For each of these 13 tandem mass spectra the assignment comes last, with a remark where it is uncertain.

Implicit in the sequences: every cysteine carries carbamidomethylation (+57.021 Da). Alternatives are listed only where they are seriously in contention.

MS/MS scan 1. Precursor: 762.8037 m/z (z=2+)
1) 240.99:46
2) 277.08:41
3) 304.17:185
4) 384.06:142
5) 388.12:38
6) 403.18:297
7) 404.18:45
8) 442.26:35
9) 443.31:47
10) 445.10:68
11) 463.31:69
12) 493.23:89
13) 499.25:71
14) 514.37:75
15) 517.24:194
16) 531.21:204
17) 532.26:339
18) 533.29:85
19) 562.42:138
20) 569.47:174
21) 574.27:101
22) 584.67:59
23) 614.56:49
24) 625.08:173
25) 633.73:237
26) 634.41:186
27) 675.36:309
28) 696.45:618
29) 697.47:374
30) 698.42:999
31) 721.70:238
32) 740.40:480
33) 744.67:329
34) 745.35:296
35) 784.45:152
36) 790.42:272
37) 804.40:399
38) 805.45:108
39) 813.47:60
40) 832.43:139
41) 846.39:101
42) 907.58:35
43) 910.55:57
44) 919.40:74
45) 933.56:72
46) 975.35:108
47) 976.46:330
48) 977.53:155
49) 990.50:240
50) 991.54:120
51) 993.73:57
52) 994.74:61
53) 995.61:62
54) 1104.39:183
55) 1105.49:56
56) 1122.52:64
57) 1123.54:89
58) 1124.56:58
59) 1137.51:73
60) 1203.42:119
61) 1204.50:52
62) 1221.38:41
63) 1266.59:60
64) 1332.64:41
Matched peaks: 240.99 (b2-H2O), 304.17 (y2), 388.12 (b3), 403.18 (y3), 404.18 (y3 isotope), 514.37 (y4-H2O), 517.24 (b4-H2O), 532.26 (y4), 533.29 (y4 isotope), 569.47 (y9++), 574.27 (b5-H2O), 633.73 (y10++), 675.36 (y5), 698.42 (y11++), 804.40 (y6), 805.45 (y6 isotope), 933.56 (y7), 975.35 (b8-H2O), 990.50 (y8), 991.54 (y8 isotope), 1104.39 (b9-H2O), 1105.49 (b9-H2O isotope), 1122.52 (b9), 1137.51 (y9), 1203.42 (b10-H2O), 1204.50 (b10-H2O isotope), 1221.38 (b10), 1266.59 (y10), 1332.64 (b11-H2O)
Ranking:
1. EEEM[Oxidation]GEEE[Methyl]EVER - very likely

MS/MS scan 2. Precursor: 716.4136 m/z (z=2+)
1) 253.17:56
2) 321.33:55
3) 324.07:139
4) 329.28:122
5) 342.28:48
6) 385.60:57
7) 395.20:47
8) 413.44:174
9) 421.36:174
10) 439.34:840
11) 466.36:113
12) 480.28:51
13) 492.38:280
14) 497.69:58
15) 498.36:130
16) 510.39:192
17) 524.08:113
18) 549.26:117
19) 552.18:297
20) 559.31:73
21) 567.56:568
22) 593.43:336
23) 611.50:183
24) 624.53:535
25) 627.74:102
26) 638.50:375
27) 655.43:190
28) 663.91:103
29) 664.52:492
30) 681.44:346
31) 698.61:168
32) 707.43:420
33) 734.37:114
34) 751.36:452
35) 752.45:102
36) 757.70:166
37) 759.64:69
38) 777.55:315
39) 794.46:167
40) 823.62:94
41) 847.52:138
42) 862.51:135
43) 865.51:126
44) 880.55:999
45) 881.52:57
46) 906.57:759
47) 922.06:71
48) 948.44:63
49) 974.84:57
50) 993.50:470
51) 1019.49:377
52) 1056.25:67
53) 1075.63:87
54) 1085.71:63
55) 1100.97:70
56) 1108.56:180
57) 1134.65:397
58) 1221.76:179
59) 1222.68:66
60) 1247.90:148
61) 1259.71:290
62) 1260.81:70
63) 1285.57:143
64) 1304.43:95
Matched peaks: 324.07 (b3), 421.36 (b4-H2O), 439.34 (b4), 466.36 (y3), 497.69 (y8++), 552.18 (b5), 567.56 (y4), 611.50 (y10++), 638.50 (y5), 681.44 (b6), 707.43 (p-H2O++), 751.36 (y6), 752.45 (y6 isotope), 794.46 (b7), 847.52 (b8-H2O), 862.51 (y7-H2O), 865.51 (b8), 880.55 (y7), 881.52 (y7 isotope), 948.44 (b9-H2O), 993.50 (y8), 1108.56 (y9), 1221.76 (y10), 1222.68 (y10 isotope), 1285.57 (b11)
Ranking:
1. [Delta:H(2)C(2)]-LALDIEIATYRK - very likely

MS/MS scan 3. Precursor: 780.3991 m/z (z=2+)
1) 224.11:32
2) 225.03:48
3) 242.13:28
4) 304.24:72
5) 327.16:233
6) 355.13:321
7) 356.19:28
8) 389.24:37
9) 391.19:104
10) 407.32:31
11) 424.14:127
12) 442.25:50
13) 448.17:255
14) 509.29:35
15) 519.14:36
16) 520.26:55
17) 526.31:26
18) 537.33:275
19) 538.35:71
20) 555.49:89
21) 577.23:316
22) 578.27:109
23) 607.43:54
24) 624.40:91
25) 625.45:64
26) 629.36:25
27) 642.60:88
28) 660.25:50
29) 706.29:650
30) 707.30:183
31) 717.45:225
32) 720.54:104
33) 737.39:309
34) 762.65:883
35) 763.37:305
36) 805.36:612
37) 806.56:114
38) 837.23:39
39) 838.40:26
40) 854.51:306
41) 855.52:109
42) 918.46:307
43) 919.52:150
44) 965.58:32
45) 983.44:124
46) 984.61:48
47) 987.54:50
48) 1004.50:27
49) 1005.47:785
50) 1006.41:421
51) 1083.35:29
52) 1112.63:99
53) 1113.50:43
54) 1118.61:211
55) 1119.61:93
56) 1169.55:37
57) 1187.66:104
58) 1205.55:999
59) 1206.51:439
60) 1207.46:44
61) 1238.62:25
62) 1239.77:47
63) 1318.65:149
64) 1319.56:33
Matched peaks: 224.11 (b2-H2O), 225.03 (b2-NH3), 242.13 (b2), 304.24 (y2), 327.16 (a3), 355.13 (b3), 356.19 (b3 isotope), 391.19 (y3), 424.14 (b4-H2O), 442.25 (b4), 448.17 (y4), 537.33 (b5-H2O), 555.49 (b5), 577.23 (y5), 578.27 (y5 isotope), 624.40 (b6-H2O), 706.29 (y6), 707.30 (y6 isotope), 737.39 (b7-H2O), 805.36 (y7), 806.56 (y7 isotope), 854.51 (b8), 855.52 (b8 isotope), 918.46 (y8), 919.52 (y8 isotope), 965.58 (b9-H2O), 983.44 (b9), 984.61 (b9 isotope), 987.54 (y9-H2O), 1005.47 (y9), 1006.41 (y9 isotope), 1112.63 (b10), 1113.50 (b10 isotope), 1118.61 (y10), 1119.61 (y10 isotope), 1169.55 (b11), 1187.66 (y11-H2O), 1205.55 (y11), 1206.51 (y11 isotope), 1238.62 (b12-H2O), 1318.65 (y12), 1319.56 (y12 isotope)
Ranking:
1. [Acetyl]-QAISLSLVEEGSER - very likely

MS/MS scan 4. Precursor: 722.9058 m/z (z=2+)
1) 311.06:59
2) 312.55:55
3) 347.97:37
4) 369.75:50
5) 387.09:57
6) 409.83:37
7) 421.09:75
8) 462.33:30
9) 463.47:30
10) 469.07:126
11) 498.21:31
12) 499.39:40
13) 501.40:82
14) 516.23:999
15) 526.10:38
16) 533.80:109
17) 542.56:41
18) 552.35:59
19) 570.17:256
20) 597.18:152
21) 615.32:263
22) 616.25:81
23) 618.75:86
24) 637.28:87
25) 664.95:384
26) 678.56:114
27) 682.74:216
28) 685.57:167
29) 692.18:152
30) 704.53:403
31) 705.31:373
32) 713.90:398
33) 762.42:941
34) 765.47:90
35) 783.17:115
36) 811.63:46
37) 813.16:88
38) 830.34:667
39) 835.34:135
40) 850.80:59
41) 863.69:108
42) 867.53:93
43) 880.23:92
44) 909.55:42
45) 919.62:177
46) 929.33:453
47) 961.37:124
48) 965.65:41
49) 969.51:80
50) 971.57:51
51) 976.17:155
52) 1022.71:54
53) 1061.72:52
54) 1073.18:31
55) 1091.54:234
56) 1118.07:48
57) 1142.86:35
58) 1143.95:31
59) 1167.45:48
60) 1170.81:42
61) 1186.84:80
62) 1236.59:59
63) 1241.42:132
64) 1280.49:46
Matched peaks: 469.07 (b4), 498.21 (y5-H2O), 516.23 (y5), 552.35 (b5-H2O), 570.17 (b5), 597.18 (y6-H2O), 615.32 (y6), 616.25 (y6 isotope), 713.90 (p-H2O++), 762.42 (y7), 830.34 (b7), 929.33 (b8), 1091.54 (y10), 1241.42 (b11), 1280.49 (b12-H2O)
Ranking:
1. [Delta:H(2)C(2)]-LTLDTIFVPNTGK - very likely

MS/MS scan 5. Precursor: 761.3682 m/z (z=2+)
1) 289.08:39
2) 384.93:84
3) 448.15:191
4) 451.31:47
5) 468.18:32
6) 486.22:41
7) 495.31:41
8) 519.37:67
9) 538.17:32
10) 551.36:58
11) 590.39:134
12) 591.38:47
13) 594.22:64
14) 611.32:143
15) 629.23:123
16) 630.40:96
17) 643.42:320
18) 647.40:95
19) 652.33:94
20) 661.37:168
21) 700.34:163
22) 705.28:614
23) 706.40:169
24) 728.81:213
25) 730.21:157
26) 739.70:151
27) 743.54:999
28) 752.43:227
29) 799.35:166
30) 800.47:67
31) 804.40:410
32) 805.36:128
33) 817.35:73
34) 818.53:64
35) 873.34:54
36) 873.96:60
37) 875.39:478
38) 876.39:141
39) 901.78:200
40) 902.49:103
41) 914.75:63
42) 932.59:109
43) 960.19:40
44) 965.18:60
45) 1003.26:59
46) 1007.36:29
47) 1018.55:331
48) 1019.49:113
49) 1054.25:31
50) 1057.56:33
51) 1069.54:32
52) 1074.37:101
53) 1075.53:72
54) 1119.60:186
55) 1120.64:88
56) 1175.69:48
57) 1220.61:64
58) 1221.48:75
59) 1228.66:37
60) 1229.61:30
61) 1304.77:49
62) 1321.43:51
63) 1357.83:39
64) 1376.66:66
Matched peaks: 448.15 (y4), 486.22 (b5-H2O), 519.37 (y5), 590.39 (y6), 591.38 (y6 isotope), 629.23 (b6-H2O), 647.40 (b6), 652.33 (y13-H2O++), 661.37 (y13++), 700.34 (b7-H2O), 705.28 (y7), 706.40 (y7 isotope), 752.43 (p-H2O++), 799.35 (b8-H2O), 800.47 (b8-H2O isotope), 804.40 (y8), 805.36 (y8 isotope), 817.35 (b8), 875.39 (y9), 876.39 (y9 isotope), 932.59 (b9), 1018.55 (y10), 1019.49 (y10 isotope), 1074.37 (b11), 1075.53 (b11 isotope), 1119.60 (y11), 1120.64 (y11 isotope), 1175.69 (b12), 1220.61 (y12), 1228.66 (b13-H2O), 1229.61 (b13-H2O isotope), 1304.77 (y13-NH3)
Ranking:
1. GE[Methyl]TTTE[Methyl]AVDAATAEK - very likely

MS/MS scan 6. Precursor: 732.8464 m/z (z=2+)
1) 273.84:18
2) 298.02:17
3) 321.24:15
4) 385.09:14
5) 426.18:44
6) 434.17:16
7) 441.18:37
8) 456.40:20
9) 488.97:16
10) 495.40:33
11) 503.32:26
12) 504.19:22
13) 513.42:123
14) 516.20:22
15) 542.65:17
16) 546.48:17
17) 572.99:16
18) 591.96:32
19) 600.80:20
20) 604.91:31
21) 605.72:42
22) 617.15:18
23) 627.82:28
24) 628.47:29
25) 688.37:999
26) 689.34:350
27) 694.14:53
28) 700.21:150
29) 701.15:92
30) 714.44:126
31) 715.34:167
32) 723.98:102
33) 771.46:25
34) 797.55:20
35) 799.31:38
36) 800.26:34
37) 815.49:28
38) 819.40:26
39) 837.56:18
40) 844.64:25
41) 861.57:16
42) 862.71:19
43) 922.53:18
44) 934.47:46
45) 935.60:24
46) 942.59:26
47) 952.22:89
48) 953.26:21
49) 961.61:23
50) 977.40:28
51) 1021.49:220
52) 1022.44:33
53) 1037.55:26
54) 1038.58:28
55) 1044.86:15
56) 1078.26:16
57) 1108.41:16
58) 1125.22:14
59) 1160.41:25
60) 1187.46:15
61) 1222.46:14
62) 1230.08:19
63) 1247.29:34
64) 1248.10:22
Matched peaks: 426.18 (b5-H2O), 495.40 (y5-H2O), 503.32 (a6), 513.42 (y5), 628.47 (y6), 694.14 (b7), 723.98 (p-H2O++), 771.46 (y7), 819.40 (b8-H2O), 952.22 (b9), 953.26 (b9 isotope), 1021.49 (y9), 1022.44 (y9 isotope)
Ranking:
1. GDATVSYE[Methyl]DPPTAK - toss-up

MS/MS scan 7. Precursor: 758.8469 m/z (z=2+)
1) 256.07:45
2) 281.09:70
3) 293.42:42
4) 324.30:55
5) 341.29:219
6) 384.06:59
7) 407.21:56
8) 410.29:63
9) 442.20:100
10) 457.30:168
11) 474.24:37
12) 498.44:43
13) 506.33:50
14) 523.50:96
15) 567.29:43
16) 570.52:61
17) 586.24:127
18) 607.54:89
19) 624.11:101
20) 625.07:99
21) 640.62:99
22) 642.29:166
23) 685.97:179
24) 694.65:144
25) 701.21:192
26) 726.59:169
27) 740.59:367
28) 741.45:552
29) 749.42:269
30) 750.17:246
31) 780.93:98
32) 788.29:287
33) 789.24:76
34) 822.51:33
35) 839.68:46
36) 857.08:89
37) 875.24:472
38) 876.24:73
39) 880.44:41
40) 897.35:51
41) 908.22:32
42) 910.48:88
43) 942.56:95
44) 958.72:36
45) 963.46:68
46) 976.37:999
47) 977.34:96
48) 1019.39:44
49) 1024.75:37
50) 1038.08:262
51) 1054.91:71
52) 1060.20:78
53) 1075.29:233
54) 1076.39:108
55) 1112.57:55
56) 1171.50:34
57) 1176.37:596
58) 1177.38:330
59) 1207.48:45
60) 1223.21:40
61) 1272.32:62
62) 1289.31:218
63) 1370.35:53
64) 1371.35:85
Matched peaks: 324.30 (b3-NH3), 341.29 (b3), 442.20 (b4), 457.30 (y3), 586.24 (y4), 642.29 (b6), 701.21 (y5), 788.29 (y6), 789.24 (y6 isotope), 875.24 (y7), 876.24 (y7 isotope), 976.37 (y8), 977.34 (y8 isotope), 1075.29 (y9), 1076.39 (y9 isotope), 1176.37 (y10), 1177.38 (y10 isotope), 1207.48 (b11), 1289.31 (y11), 1370.35 (b12)
Ranking:
1. NLLTVTSSDEM[Oxidation]M[Dioxidation]K - very likely

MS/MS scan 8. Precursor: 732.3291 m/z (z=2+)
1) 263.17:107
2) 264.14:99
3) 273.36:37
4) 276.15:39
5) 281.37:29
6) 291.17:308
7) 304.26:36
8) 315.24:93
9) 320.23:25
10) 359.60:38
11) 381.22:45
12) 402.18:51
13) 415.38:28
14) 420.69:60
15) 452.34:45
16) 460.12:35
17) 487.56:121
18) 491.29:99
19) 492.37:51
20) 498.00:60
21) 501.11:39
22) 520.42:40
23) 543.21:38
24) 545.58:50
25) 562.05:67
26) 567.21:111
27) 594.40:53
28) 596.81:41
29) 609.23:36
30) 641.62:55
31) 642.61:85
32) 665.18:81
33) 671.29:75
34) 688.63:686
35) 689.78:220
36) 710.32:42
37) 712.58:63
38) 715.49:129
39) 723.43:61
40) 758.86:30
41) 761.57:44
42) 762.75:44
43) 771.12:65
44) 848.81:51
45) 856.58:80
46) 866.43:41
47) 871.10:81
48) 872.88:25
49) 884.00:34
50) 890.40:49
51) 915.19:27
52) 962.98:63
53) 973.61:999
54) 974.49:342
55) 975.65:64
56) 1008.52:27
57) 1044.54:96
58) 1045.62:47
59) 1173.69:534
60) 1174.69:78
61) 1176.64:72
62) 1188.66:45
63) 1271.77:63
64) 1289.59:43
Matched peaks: 263.17 (a2), 273.36 (b2-H2O), 291.17 (b2), 402.18 (b3-H2O), 487.56 (y7++), 491.29 (b4), 723.43 (p-H2O++), 761.57 (y5), 866.43 (b7), 973.61 (y7), 974.49 (y7 isotope), 1044.54 (y8), 1045.62 (y8 isotope), 1173.69 (y9), 1174.69 (y9 isotope), 1176.64 (b9), 1271.77 (b10-H2O), 1289.59 (b10)
Ranking:
1. FE[Methyl]EAPDYM[Oxidation]YLR - very likely

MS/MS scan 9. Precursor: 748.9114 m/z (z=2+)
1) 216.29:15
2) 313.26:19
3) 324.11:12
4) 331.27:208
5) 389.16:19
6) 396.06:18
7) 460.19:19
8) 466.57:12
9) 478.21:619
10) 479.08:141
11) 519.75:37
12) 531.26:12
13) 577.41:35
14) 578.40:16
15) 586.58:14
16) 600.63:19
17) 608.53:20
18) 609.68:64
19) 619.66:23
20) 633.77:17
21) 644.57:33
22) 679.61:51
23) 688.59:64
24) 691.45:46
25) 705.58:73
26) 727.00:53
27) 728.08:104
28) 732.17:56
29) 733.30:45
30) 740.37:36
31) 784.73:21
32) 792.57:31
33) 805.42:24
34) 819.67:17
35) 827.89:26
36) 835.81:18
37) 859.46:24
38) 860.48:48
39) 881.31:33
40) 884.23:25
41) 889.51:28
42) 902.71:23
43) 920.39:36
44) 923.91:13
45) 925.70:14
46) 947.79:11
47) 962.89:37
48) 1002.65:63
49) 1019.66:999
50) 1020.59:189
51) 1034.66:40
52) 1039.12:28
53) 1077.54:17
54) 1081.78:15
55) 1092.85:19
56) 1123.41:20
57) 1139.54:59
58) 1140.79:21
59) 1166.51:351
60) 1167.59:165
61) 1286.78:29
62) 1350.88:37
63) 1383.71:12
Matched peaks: 331.27 (y3), 478.21 (y4), 479.08 (y4 isotope), 577.41 (y5), 578.40 (y5 isotope), 679.61 (b6), 688.59 (y6-NH3), 705.58 (y6), 792.57 (b7), 889.51 (y8), 902.71 (b8-H2O), 920.39 (b8), 1002.65 (b9-NH3), 1019.66 (b9), 1020.59 (b9 isotope), 1034.66 (y9-H2O), 1166.51 (b10), 1167.59 (b10 isotope), 1286.78 (y11), 1350.88 (b12)
Ranking:
1. [Delta:H(2)C(2)]-AIYAYALQVFPSK - very likely

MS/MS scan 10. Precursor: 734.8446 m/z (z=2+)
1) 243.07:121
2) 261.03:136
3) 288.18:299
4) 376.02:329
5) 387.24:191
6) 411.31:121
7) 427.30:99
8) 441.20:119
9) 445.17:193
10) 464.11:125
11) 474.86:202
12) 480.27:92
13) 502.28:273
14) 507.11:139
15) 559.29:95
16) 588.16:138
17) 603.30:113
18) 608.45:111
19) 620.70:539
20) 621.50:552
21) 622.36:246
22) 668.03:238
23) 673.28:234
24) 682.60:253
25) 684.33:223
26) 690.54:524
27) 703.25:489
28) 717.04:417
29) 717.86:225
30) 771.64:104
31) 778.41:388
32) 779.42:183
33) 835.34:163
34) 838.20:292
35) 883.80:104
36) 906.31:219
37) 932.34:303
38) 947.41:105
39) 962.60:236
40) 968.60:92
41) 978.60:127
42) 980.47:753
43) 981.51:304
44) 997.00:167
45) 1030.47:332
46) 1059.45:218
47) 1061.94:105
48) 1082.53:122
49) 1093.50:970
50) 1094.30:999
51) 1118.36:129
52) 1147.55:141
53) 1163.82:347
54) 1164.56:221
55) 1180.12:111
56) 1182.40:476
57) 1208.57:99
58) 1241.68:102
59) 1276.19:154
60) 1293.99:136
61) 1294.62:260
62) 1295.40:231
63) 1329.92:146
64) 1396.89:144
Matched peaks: 288.18 (y2), 376.02 (b3), 387.24 (y3), 502.28 (y4), 620.70 (y9++), 838.20 (b6), 980.47 (y7), 981.51 (y7 isotope), 1082.53 (b8), 1093.50 (y8), 1294.62 (b10)
Ranking:
1. DLM[Oxidation]LW[Dioxidation]MEDVIR - toss-up
2. DLM[Oxidation]LWM[Dioxidation]EDVIR - toss-up
Positional isomers that this scan does not fully resolve.

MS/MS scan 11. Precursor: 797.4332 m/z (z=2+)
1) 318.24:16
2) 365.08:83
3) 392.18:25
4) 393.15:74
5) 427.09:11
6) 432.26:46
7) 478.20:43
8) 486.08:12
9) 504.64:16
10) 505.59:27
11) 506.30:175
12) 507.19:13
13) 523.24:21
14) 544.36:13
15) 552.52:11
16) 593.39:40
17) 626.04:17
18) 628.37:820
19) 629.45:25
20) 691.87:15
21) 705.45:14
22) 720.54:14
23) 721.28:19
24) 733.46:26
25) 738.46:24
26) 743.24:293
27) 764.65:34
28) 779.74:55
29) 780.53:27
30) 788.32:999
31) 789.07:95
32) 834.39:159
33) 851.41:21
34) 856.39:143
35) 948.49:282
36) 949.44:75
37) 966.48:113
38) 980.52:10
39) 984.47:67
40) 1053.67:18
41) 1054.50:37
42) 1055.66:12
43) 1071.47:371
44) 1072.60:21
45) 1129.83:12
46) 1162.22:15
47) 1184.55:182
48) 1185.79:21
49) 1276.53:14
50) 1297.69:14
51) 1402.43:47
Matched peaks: 392.18 (b4-H2O), 393.15 (b4-NH3), 432.26 (y3), 506.30 (b5-NH3), 507.19 (b5-NH3 isotope), 523.24 (b5), 593.39 (b6-NH3), 628.37 (y5), 629.45 (y5 isotope), 733.46 (y13++), 738.46 (b7), 743.24 (y6), 788.32 (p-H2O++), 834.39 (b8-NH3), 851.41 (b8), 856.39 (y7), 948.49 (b9-H2O), 966.48 (b9), 984.47 (y8), 1054.50 (y9-NH3), 1055.66 (y9-NH3 isotope), 1071.47 (y9), 1072.60 (y9 isotope), 1184.55 (y10)
Ranking:
1. QPAIISQLDPVNE[Methyl]R - very likely

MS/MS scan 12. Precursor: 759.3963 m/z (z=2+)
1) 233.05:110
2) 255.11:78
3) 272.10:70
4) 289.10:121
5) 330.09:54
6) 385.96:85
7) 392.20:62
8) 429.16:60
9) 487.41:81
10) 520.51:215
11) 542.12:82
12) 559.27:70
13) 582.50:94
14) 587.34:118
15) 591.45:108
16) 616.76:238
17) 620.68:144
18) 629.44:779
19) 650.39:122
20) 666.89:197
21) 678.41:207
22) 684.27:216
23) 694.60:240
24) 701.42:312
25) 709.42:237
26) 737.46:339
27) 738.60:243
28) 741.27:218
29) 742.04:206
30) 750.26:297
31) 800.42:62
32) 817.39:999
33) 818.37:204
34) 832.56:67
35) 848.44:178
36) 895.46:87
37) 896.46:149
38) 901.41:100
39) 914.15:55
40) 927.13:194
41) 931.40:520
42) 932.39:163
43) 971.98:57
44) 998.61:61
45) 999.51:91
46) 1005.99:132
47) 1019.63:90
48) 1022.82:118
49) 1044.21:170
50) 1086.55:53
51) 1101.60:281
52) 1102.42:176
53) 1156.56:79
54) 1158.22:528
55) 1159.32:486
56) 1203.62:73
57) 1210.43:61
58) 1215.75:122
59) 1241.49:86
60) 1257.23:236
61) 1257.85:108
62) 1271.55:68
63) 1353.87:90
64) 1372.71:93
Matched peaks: 233.05 (a2), 272.10 (y2-H2O), 559.27 (a6), 587.34 (b6), 591.45 (y5), 629.44 (y12++), 684.27 (b7-NH3), 701.42 (b7), 750.26 (p-H2O++), 800.42 (y7-NH3), 817.39 (y7), 818.37 (y7 isotope), 931.40 (y8), 932.39 (y8 isotope), 998.61 (b10), 1101.60 (y10), 1102.42 (y10 isotope), 1158.22 (y11), 1159.32 (y11 isotope), 1210.43 (b12-H2O)
Ranking:
1. IFVGGLNPEATEE[Methyl]K - likely
2. IFVGGLNPEATE[Methyl]EK - long shot
Positional isomers that this scan does not fully resolve.

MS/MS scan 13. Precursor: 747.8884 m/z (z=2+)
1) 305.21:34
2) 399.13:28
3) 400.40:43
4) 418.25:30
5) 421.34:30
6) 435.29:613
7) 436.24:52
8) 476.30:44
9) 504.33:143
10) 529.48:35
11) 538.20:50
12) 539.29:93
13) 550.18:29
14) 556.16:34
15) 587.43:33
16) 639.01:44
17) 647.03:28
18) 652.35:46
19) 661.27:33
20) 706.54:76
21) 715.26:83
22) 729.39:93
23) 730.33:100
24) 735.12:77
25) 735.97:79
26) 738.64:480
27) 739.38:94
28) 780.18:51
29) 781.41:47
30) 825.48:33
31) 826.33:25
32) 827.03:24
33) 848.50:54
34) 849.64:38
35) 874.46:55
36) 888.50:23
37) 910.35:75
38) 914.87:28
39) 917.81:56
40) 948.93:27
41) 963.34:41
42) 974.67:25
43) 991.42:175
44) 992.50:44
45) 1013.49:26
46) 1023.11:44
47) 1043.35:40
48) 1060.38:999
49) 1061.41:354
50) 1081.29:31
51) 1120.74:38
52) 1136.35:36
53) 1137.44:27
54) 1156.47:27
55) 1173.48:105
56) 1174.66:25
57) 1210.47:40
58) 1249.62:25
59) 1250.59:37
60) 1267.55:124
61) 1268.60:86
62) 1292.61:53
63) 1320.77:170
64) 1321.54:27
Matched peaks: 305.21 (y2-NH3), 418.25 (y3-NH3), 435.29 (y3), 436.24 (y3 isotope), 476.30 (a4), 504.33 (b4), 550.18 (y4), 738.64 (p-H2O++), 848.50 (y7), 849.64 (y7 isotope), 874.46 (b7), 991.42 (y8), 992.50 (y8 isotope), 1060.38 (b9), 1061.41 (b9 isotope), 1156.47 (b10-NH3), 1173.48 (b10), 1174.66 (b10 isotope), 1249.62 (y10-H2O), 1250.59 (y10-NH3), 1267.55 (y10), 1268.60 (y10 isotope), 1292.61 (a11), 1320.77 (b11)
Ranking:
1. ARFEE[Methyl]LNADLFR - very likely

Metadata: The sample was obtained from Homo sapiens. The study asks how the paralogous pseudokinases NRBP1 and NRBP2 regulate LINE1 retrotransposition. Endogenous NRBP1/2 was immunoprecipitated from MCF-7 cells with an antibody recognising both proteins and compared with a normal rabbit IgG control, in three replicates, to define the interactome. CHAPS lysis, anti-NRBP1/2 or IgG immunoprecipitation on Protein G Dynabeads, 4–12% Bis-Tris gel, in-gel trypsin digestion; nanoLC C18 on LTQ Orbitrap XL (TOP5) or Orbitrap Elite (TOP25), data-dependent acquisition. The peptides come from proteins digested with trypsin. Fragments were measured at unit resolution, so match them within 0.5 m/z.